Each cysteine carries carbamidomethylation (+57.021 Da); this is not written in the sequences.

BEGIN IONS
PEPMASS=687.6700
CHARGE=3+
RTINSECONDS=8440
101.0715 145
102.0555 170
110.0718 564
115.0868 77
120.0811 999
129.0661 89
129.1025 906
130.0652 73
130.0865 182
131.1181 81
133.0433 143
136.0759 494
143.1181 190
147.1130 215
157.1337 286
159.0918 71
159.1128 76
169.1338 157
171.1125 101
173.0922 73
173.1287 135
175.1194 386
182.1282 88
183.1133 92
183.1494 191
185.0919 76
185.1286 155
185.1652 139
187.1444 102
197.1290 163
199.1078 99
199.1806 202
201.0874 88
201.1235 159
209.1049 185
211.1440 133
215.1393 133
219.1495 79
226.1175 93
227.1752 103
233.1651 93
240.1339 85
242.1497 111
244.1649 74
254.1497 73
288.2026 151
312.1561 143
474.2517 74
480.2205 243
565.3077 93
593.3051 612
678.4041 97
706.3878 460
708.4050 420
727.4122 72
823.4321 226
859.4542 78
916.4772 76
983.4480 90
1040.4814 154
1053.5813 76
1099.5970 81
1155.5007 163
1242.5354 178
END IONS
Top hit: HAAEALLLSN(+0.98)GCDGSYLLR - 0.90
Precursor mass error: -5.6 ppm
Share of listed intensity explained: 39%
Protein: Dual adapter for phosphotyrosine and 3-phosphotyrosine and 3-phosphoinositide (DAPP1, Q9UN19)
Protein positions: 43-61
Measured neutral mass: 2059.988 Da
Order not shown by the fragments: H1-A2, A3-A5, G11-C12, G14-L17
Explained peaks: 175.1194 (y1) | 288.2026 (y2) | 708.4050 (y6) | 823.4321 (y7) | 1040.4814 (y9) | 1155.5007 (y10) | 1242.5354 (y11) | 209.1049 (b2) | 480.2205 (b5) | 593.3051 (b6) | 706.3878 (b7) | 565.3077 (a6) | 102.0555 (immonium E) | 110.0718 (immonium H) | 133.0433 (immonium C(cam)) | 136.0759 (immonium Y)

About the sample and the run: Organism of origin: Homo sapiens. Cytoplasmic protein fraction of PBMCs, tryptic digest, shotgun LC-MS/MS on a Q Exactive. Experimental condition: material: peripheral blood mononuclear cells; treatment: inflammatory stimulation plus dexamethasone; extract: cytoplasmic proteins. The peptides come from proteins digested with trypsin. Ions fragmented via HCD.